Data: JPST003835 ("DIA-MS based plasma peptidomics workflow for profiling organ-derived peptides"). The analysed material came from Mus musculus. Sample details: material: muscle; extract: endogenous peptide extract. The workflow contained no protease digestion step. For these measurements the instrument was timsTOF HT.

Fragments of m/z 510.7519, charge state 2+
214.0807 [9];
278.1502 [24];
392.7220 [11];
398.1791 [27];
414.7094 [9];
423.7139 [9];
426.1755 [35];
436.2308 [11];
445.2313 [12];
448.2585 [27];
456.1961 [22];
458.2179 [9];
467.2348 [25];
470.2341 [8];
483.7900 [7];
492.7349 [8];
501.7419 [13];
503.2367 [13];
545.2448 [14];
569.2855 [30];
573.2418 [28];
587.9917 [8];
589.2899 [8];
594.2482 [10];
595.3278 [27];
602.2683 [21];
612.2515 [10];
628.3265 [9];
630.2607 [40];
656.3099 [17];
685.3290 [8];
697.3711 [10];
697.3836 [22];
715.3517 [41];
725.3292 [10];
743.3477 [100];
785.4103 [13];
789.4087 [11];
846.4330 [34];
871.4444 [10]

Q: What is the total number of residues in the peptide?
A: The peptide has 10 residues.

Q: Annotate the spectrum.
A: b3-H2O 214.0807, y2 278.1502, a5 398.1791, y8 2+ 423.7139, b5 426.1755, b9 2+ 436.2308, y4 448.2585, y9 2+ 467.2348, prec-H2O 2+ 501.7419, a6 545.2448, b6 573.2418, y5 595.3278, a7 602.2683, b7-H2O 612.2515, b7 630.2607, y6-NH3 715.3517, b8-H2O 725.3292, b8 743.3477, y7 789.4087, y8 846.4330, b9 871.4444

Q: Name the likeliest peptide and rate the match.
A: SSGGHFGLKM
ID confidence: firm, 99%

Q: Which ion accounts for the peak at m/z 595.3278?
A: Peak m/z 595.3278 -> y5: the last 5 residues (FGLKM), charge 1+.